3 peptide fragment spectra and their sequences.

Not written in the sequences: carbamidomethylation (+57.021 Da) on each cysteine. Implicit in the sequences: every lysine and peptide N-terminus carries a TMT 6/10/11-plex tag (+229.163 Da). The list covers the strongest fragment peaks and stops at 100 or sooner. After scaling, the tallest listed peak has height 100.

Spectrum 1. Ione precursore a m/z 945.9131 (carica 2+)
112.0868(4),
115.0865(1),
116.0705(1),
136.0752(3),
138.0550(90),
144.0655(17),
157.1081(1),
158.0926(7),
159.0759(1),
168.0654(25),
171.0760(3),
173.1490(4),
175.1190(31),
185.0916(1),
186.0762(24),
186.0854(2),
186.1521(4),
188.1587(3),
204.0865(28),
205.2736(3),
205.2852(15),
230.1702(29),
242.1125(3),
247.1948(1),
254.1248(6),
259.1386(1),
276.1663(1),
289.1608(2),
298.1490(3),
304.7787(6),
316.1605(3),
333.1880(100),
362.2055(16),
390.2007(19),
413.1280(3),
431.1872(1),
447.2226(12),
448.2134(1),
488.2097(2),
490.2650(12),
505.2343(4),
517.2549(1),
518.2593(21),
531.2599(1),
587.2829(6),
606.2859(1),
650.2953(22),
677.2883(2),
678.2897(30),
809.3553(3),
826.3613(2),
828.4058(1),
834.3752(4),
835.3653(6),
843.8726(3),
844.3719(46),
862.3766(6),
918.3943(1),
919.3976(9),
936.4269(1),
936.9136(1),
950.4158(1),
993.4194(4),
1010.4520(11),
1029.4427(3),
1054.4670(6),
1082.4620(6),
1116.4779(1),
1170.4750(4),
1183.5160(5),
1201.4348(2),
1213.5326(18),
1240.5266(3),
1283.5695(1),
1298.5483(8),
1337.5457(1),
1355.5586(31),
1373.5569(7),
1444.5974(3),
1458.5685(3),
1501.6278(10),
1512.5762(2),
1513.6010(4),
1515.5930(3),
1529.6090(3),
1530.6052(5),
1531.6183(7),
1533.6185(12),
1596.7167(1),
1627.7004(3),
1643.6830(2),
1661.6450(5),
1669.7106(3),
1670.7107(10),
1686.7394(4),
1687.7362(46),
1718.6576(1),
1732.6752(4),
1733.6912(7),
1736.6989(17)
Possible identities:
- CGACPSGYTGDGTR, carrying O-linked sugar of composition HexNAc1 (+203.079 Da) at an undetermined site: 90%
Annotation:
y1+: 175.1190
y2+: 276.1663
y3+: 333.1880
y4+: 448.2134
y5+: 505.2343
y6+: 606.2859
y8+: 826.3613
y10+: 1010.4520
y11+: 1170.4750
y13+: 1298.5483
b1+: 390.2007
b2+: 447.2226
b3+: 518.2593
b4+: 678.2897
b6+: 862.3766
b7+: 919.3976
b8+: 1082.4620
b9+: 1183.5160
b10+: 1240.5266
b11+: 1355.5586
y1-H2O+: 157.1081
y1-NH3+: 158.0926
y2-NH3+: 259.1386
y3-NH3+: 316.1605
y4-NH3+: 431.1872
y5-NH3+: 488.2097
y10-NH3+: 993.4194
b6-H2O+: 844.3719
b11-H2O+: 1337.5457
a1+: 362.2055
a3+: 490.2650
a4+: 650.2953
a6+: 834.3752
a8+: 1054.4670
oxonium HexNAc fragment: 138.0550
oxonium HexNAc fragment: 144.0655
oxonium HexNAc-2H2O: 168.0654
oxonium HexNAc-H2O: 186.0762
oxonium HexNAc: 204.0865
Y0+: 1687.7362
internal TG: 159.0759
internal PS: 185.0916
internal PSG: 242.1125
R-NH3 immonium: 112.0868
Y immonium: 136.0752
cleaved tag: 230.1702

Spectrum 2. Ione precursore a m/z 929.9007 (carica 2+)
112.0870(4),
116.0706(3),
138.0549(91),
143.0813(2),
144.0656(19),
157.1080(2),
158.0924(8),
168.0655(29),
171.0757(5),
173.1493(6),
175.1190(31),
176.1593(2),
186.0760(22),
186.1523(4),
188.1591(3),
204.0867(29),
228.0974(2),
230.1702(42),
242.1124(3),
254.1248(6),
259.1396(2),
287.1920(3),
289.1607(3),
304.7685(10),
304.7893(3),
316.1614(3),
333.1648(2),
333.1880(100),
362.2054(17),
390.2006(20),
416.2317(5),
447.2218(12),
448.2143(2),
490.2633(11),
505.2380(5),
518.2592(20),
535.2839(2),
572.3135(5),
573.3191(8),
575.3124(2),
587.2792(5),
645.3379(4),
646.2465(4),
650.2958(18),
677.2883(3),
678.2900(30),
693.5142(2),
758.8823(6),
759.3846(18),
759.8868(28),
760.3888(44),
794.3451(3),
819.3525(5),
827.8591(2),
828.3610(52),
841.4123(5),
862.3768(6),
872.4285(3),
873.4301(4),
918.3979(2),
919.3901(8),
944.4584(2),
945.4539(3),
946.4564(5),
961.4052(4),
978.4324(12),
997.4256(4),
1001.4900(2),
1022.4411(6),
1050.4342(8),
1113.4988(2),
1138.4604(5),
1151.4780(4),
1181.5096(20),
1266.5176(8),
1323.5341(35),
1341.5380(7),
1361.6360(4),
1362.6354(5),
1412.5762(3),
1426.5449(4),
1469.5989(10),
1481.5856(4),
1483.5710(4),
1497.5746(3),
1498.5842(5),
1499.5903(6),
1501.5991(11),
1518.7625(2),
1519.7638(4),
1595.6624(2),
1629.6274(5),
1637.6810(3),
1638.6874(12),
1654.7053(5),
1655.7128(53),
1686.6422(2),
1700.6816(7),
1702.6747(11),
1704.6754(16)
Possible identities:
- CGACPSGMTGDGTR with O-linked sugar of composition HexNAc1 (+203.079 Da); the site is not settled: 90%
Annotation:
y1+: 175.1190
y3+: 333.1880
y4+: 448.2143
y5+: 505.2380
y8+: 794.3451
y10+: 978.4324
y11+: 1138.4604
y13+: 1266.5176
b1+: 390.2006
b2+: 447.2218
b3+: 518.2592
b4+: 678.2900
b6+: 862.3768
b7+: 919.3901
b8+: 1050.4342
b9+: 1151.4780
b11+: 1323.5341
y1-H2O+: 157.1080
y1-NH3+: 158.0924
y2-NH3+: 259.1396
y3-NH3+: 316.1614
y10-NH3+: 961.4052
a1+: 362.2054
a3+: 490.2633
a4+: 650.2958
a8+: 1022.4411
oxonium HexNAc fragment: 138.0549
oxonium HexNAc fragment: 144.0656
oxonium HexNAc-2H2O: 168.0655
oxonium HexNAc-H2O: 186.0760
oxonium HexNAc: 204.0867
Y0++: 828.3610
Y0+: 1655.7128
internal PSG: 242.1124
R-NH3 immonium: 112.0870
cleaved tag: 230.1702

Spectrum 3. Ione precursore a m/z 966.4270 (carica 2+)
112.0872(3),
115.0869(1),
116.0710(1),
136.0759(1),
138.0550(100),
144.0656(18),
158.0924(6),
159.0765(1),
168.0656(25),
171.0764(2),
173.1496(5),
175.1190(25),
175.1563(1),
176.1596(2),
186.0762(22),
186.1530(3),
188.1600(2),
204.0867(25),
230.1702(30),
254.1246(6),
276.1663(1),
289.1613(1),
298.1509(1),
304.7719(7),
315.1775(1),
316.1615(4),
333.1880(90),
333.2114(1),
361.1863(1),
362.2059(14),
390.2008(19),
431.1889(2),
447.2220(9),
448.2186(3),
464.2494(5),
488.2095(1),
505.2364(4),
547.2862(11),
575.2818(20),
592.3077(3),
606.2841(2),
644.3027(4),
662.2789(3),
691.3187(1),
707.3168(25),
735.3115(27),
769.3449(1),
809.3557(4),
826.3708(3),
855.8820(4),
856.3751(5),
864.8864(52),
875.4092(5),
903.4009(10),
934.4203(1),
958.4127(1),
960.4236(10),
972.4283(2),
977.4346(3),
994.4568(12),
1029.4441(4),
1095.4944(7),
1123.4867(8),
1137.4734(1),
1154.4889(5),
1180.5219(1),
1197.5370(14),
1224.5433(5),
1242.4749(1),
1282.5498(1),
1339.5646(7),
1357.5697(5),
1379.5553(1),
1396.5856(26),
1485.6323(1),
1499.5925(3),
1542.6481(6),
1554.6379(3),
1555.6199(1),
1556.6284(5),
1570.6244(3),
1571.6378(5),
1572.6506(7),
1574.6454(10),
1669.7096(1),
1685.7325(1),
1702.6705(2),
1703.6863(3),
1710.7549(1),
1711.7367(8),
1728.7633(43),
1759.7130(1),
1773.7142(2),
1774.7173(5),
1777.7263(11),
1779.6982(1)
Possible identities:
- CGQCPAGYTGDGTR and O-linked sugar of composition HexNAc1 (+203.079 Da), position not fixed by the fragments: 90%
Annotation:
y1+: 175.1190
y2+: 276.1663
y3+: 333.1880
y4+: 448.2186
y5+: 505.2364
y6+: 606.2841
y7+: 769.3449
y8+: 826.3708
y10+: 994.4568
y11+: 1154.4889
y12+: 1282.5498
y13+: 1339.5646
b1+: 390.2008
b2+: 447.2220
b3+: 575.2818
b4+: 735.3115
b6+: 903.4009
b7+: 960.4236
b8+: 1123.4867
b9+: 1224.5433
b11+: 1396.5856
b13+: 1554.6379
y1-NH3+: 158.0924
y3-H2O+: 315.1775
y3-NH3+: 316.1615
y4-NH3+: 431.1889
y5-NH3+: 488.2095
y10-NH3+: 977.4346
y11-NH3+: 1137.4734
b11-NH3+: 1379.5553
a1+: 362.2059
a3+: 547.2862
a4+: 707.3168
a6+: 875.4092
a8+: 1095.4944
oxonium HexNAc fragment: 138.0550
oxonium HexNAc fragment: 144.0656
oxonium HexNAc-2H2O: 168.0656
oxonium HexNAc-H2O: 186.0762
oxonium HexNAc: 204.0867
Y0++: 864.8864
Y0+: 1728.7633
internal TG: 159.0765
R-NH3 immonium: 112.0872
Y immonium: 136.0759
cleaved tag: 230.1702

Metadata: This one is from Platynereis dumerilii. The study profiles head proteomes of the marine annelid Platynereis dumerilii across sex, sexual maturation stage (immature, premature, mature) and circalunar phase (new moon versus free-running full moon), alongside transcriptomes from the same samples. A second TMT set compared immature animals at new moon and free-running full moon to confirm the strong lunar regulation of proteins. Sample details: material: head; time: immature; mixed in run: new moon and free-running full moon, immature heads. Proteolysis: trypsin. Spectra from Q Exactive, fragmentation method HCD.